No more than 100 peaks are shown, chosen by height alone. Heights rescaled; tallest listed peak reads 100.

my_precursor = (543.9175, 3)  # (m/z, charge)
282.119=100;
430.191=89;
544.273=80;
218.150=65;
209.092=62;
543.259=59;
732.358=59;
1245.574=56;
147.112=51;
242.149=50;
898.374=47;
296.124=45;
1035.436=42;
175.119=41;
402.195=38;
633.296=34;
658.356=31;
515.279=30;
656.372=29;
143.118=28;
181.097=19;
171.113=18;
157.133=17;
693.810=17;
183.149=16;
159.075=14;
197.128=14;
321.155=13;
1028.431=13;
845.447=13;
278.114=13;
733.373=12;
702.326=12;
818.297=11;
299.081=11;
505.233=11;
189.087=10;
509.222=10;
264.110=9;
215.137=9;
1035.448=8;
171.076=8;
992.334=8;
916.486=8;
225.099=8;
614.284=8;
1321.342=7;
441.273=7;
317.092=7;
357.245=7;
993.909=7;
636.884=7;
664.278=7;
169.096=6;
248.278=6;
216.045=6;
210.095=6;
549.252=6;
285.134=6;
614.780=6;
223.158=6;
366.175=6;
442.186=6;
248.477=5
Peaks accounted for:
147.11: y1
209.09: b2-H2O
210.10: b2-H2O isotope
218.15: y2
296.12: b3-H2O
509.22: y9-H2O++
549.25: y5
614.28: y11-H2O++
614.78: y11-H2O++ isotope
664.28: y6
693.81: y13-NH3++
702.33: y13++
898.37: y8
1035.44: y9
1245.57: y11
Top candidate: EPSAPLHSFDSEDAK [confident, 99%]
Elemental formula: C70H104N18O27
Precursor error: -0.7 ppm
Explained intensity: 30%
From protein: Mitochondrial Ribosomal Protein, Small (mrps-30, O61818)
Position in protein: 299-313
Stretches of unproven order: E1-P2, S3-A4, P5-L6, S8-F9, S11-D13

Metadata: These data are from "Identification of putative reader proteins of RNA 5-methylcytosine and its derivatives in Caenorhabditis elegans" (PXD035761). Sample source (organism): Caenorhabditis elegans. Sample conditions: material: whole worm lysate, RNA bait pulldown; time: gravid adult; medium: NGM plates with E. coli HB101. Enzymatic digestion was performed using trypsin. The instrument in this experiment was Q Exactive. These are deconvoluted peaks, so an ion of higher charge, the precursor included, can appear at its 1+ m/z.